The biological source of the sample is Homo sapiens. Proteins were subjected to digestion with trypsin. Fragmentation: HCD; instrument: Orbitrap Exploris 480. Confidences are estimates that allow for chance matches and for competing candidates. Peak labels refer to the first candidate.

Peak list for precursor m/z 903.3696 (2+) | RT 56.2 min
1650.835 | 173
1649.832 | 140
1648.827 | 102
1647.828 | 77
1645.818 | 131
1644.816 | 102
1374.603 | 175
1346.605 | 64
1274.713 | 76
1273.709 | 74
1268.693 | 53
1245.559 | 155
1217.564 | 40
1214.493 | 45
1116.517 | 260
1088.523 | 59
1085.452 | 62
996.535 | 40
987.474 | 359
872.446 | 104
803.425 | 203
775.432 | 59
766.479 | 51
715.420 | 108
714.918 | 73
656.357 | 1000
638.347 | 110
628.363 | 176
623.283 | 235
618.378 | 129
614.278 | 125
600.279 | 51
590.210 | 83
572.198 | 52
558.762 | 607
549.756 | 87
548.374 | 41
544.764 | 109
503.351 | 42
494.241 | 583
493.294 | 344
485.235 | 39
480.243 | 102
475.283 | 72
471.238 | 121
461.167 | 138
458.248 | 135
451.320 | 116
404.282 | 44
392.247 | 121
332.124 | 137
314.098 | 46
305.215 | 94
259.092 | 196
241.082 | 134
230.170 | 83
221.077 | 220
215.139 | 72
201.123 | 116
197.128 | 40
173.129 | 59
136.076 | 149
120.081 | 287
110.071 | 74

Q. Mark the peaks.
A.
  120.081 imm. F
  136.076 imm. Y
  173.129 internal LS-CO
  201.123 internal LS
  221.077 y2
  241.082 internal EE-H2O
  259.092 internal EE
  305.215 tag ion
  392.247 b1
  475.283 b2-H2O
  493.294 b2
  628.363 a3
  638.347 b3-H2O
  656.357 b3
  775.432 a4
  803.425 b4
  872.446 b5-H3PO4
  987.474 b6-H3PO4
  1085.452 b6
  1116.517 b7-H3PO4
  1214.493 b7
  1245.559 b8-H3PO4
  1374.603 b9-H3PO4

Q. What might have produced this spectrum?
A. [+304.2071]-STYFS[+79.9663]DEEELSD (confident, 99%)

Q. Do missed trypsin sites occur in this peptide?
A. The peptide contains none.

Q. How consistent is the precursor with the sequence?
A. The calculated m/z comes out at 903.3699, for an error of -0.3 ppm.

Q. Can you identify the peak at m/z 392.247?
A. m/z 392.247 is labelled b1, which refers to the first residue (S), charge 1+.